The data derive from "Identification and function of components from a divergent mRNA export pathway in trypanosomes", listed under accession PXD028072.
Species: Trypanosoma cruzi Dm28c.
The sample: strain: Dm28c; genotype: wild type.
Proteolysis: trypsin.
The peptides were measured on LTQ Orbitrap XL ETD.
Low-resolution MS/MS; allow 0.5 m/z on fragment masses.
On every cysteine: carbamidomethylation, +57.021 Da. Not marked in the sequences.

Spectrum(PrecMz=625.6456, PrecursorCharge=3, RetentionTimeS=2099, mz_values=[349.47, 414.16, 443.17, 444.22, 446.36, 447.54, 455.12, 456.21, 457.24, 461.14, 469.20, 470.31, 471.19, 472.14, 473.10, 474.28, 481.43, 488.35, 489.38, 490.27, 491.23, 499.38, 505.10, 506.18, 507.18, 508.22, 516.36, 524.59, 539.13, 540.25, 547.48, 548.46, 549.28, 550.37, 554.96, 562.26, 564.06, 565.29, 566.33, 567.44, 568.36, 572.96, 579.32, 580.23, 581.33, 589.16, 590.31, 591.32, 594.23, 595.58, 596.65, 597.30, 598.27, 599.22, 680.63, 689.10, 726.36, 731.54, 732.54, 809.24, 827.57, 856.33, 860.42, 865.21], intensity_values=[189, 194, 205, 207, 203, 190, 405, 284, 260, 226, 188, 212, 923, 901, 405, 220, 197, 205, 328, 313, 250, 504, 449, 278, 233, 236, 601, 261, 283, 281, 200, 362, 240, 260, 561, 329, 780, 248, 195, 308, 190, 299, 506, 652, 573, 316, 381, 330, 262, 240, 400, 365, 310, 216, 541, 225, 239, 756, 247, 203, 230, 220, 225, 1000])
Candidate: AGAEHLFTTSEQSGQALK 0.90
Chemical formula: C80H127N23O29
Monoisotopic mass: 1873.9170 Da
Mass error: -1.1 ppm
From protein: Nucleoside phosphorylase (TCDM_03298, V5BP86)
Location: 313-330
Observed mass: 1873.915 Da
Stretches of unproven order: A1-L6, T9-S10, Q12-S13, G14-L17
Assigned peaks:
| m/z | ion |
|---|---|
| 508.22 | b10++ |
| 516.36 | y5 |
| 572.96 | b11++ |
| 579.32 | b6 |
| 680.63 | b13++ |
| 726.36 | b7 |
| 731.54 | y7 |
| 732.54 | y7 M+1 |
| 827.57 | b8 |
| 860.42 | y8 |
| 865.21 | b17++ |